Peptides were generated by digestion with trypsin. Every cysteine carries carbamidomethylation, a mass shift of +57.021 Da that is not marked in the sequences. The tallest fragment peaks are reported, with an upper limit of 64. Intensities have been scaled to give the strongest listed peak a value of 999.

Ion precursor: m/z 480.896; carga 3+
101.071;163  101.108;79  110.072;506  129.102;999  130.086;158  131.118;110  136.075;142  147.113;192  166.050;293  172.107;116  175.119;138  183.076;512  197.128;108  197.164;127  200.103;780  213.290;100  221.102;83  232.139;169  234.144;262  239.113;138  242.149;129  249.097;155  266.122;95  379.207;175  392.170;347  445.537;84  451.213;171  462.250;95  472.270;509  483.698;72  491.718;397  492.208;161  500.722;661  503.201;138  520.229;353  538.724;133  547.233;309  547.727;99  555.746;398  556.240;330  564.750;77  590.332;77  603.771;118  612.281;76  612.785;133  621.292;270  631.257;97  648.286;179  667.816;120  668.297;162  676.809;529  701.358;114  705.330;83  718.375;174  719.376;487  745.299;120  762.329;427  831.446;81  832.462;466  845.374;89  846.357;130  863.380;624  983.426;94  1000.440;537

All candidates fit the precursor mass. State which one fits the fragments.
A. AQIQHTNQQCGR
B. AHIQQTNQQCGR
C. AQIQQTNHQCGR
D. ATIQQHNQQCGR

Selected: A, AQIQHTNQQCGR.

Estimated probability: 99%
Ion assignments:
101.071 Q immonium
110.072 H immonium
172.107 a2
175.119 y1
183.076 b2-NH3
200.103 b2
221.102 int. HT-H2O
232.139 y2
239.113 int. HT
242.149 int. QI
266.122 int. QH
379.207 int. IQH
392.170 y3
491.718 y8-H2O^2
492.208 y8-NH3^2
500.722 y8^2
503.201 y4-NH3
520.229 y4
555.746 y9-H2O^2
556.240 y9-NH3^2
564.750 y9^2
612.281 y10-H2O^2
612.785 y10-NH3^2
621.292 y10^2
631.257 y5-NH3
648.286 y5
676.809 y11-NH3^2
745.299 y6-NH3
762.329 y6
845.374 y7-H2O
846.357 y7-NH3
863.380 y7
1000.440 y8